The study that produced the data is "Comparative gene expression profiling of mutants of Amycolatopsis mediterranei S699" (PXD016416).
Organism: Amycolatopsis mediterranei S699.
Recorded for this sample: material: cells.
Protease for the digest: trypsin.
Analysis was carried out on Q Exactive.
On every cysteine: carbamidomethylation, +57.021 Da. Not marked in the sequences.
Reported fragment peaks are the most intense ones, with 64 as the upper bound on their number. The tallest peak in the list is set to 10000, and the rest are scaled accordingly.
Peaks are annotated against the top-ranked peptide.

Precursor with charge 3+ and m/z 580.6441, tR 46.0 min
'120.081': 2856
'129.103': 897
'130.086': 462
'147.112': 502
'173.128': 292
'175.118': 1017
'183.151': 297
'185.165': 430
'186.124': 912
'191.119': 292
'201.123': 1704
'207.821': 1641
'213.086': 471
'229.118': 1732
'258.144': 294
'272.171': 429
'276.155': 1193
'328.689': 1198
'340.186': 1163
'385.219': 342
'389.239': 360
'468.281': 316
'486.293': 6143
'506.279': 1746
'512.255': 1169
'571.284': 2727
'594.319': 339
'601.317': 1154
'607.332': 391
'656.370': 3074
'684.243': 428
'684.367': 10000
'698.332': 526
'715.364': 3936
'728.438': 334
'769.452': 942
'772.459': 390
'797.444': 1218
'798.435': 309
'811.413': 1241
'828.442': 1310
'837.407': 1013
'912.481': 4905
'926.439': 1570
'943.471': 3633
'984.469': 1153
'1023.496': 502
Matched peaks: 147.112 is y1+, 276.155 is y2+, 389.239 is y3+, 486.293 is y4+, 601.317 is y5+, 715.364 is y6+, 828.442 is y7+, 943.471 is y8+, 385.219 is b3+, 571.284 is b5+, 684.367 is b6+, 797.444 is b7+, 912.481 is b8+, 129.103 is y1-H2O+, 130.086 is y1-NH3+, 258.144 is y2-H2O+, 468.281 is y4-H2O+, 698.332 is y6-NH3+, 811.413 is y7-NH3+, 926.439 is y8-NH3+, 656.370 is a6+, 769.452 is a7+, 201.123 is internal LD-CO, 213.086 is internal DP, 229.118 is internal LD, 340.186 is internal PLE
Sequence: LRDEGLLDLNDPLEK
P(correct): 99%
PTMs: none
Elemental formula: C75H126N20O27
Monoisotopic mass: 1738.9101 Da
Precursor error: +0.2 ppm
Explained intensity: 75%
Bond coverage: 11 of 14
Protein's organism: Amycolatopsis mediterranei
Precursor neutral mass: 1738.910 Da
Stretches of unproven order: L1-D3, E4-G5